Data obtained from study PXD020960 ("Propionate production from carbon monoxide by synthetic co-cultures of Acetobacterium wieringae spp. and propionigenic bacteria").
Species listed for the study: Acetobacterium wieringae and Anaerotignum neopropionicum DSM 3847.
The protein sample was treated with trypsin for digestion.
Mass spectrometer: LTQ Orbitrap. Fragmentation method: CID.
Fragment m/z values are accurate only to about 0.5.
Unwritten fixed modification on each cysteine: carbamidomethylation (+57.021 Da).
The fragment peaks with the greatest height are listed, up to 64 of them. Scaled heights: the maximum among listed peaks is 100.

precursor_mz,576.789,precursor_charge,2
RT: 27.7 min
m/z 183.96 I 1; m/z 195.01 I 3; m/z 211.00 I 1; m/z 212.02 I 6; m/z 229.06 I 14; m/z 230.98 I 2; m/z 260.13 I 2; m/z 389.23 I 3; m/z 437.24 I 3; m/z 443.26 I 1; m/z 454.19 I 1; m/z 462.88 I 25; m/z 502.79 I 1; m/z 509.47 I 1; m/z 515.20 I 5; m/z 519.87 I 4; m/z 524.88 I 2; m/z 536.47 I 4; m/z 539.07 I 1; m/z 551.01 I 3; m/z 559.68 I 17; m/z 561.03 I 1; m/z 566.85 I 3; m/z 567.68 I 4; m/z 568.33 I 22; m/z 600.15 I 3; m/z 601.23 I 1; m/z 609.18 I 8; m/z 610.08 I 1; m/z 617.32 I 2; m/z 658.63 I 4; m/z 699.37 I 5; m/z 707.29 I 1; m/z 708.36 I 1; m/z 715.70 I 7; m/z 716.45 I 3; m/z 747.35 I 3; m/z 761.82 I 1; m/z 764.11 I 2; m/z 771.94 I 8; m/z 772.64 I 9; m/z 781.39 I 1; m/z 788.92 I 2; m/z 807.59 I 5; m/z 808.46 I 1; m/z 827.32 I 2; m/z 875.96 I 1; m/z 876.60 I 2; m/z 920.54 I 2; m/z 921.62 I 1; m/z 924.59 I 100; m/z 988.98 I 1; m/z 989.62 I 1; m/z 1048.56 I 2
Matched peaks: 260.13 = y2 +LK, 389.23 = y3 +E, 699.37 = y5 +YF, 924.59 = y7 +PQ, 462.88 = y7^2+, 519.87 = y8^2+ +N, 229.06 = b2 +NN, 617.32 = b5 +PQY, 212.02 = b2-NH3, 437.24 = b4-NH3, 600.15 = b5-NH3, 747.35 = b6-NH3, 601.23 = b5-NH3 isotope
Peptide: NNPQYFELK (confident, 99%)
Chemical formula: C53H77N13O16 | Share of listed intensity explained: 54% | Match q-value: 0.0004 | Taxon: Anaerotignum neopropionicum | Neutral mass: 1151.563 Da | Cleavage: one end was not made by the enzyme